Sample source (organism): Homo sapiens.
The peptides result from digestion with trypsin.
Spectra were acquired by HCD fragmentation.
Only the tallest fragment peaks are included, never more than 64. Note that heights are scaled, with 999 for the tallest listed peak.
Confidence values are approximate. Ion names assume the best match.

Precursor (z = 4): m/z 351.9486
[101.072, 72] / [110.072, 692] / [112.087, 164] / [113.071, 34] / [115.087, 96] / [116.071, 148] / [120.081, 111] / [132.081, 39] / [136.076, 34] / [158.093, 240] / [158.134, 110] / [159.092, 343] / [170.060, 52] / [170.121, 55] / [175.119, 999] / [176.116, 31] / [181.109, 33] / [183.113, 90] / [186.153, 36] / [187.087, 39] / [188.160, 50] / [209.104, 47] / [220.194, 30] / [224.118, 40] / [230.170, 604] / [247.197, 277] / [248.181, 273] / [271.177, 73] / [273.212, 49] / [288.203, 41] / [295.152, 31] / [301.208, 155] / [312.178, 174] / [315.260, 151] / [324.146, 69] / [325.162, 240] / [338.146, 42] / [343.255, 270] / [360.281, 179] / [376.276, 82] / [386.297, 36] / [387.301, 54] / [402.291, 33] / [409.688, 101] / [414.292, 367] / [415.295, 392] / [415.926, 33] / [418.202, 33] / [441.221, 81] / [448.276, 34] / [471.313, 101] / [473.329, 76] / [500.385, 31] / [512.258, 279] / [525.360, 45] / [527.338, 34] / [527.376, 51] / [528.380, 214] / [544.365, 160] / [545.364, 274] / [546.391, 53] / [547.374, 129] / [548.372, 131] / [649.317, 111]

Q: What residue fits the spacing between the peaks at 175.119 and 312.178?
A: The residue mass of histidine (H) is 137.059, which matches the gap of 137.059.

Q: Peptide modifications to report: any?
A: Yes, report a TMT 6/10/11-plex tag on the N-terminus.

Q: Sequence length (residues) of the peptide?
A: Peptide length = 9 residues.

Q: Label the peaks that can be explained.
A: 101.072: immonium Q; 110.072: immonium H; 112.087: immonium R-NH3; 158.093: y1-NH3; 159.092: immonium W; 175.119: y1; 181.109: int HA-CO; 209.104: int HA; 230.170: intact tag; 295.152: y2-NH3; 312.178: y2; 315.260: a1; 324.146: int WH; 325.162: y5^2+; 338.146: int HAE; 343.255: b1; 409.688: y6-NH3^2+; 418.202: y6^2+; 441.221: y3; 471.313: b2; 512.258: y4; 649.317: y5

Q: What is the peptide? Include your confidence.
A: (tmt)-IQVWHAEHR
P(correct): 0.99
Could also be: none found

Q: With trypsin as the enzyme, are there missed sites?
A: The peptide contains none.

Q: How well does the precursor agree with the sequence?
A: The theoretical m/z is 351.9479, which gives an error of +2.0 ppm.